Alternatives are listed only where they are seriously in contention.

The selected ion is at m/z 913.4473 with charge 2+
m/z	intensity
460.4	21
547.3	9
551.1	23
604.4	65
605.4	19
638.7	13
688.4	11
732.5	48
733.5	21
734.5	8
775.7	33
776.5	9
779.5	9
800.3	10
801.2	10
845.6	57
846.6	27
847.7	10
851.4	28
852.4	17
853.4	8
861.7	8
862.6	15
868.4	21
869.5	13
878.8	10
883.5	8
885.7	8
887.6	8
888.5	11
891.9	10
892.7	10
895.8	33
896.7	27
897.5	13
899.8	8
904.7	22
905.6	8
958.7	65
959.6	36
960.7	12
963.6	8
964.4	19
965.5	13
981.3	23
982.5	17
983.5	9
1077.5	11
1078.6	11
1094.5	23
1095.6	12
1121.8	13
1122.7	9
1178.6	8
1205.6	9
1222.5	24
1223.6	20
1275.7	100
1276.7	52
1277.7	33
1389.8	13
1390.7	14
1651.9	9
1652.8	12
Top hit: FEC[+57.0215]NPGYLLQGSTAIR
Probability correct: 0.99
Also possible: nothing close
Error: -1.5 ppm; Explained intensity: 72%; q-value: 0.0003; Protein's organism: Mus musculus; Neutral mass: 1824.880 Da; Stretches of unproven order: F1-E2, T13-I15
Ion assignments: 460.4 y4; 547.3 y5; 551.1 b4; 604.4 y6; 605.4 y6 M+1; 638.7 y12++; 688.4 b6-NH3; 732.5 y7; 733.5 y7 M+1; 775.7 y14++; 845.6 y8; 846.6 y8 M+1; 851.4 b7-NH3; 852.4 b7-NH3 M+1; 868.4 b7; 869.5 b7 M+1; 904.7 prec-H2O++; 958.7 y9; 959.6 y9 M+1; 963.6 b8-H2O; 964.4 b8-NH3; 965.5 b8-NH3 M+1; 981.3 b8; 1077.5 b9-NH3; 1094.5 b9; 1095.6 b9 M+1; 1121.8 y10; 1122.7 y10 M+1; 1178.6 y11; 1205.6 b10-NH3; 1222.5 b10; 1223.6 b10 M+1; 1275.7 y12; 1276.7 y12 M+1; 1389.8 y13; 1651.9 b15

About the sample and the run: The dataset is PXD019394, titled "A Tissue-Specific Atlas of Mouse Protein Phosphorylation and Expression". Sample origin: Mus musculus. The sample was digested using trypsin. Spectra were recorded on LTQ Orbitrap using CID fragmentation. Fragments were measured at unit resolution, so match them within 0.5 m/z.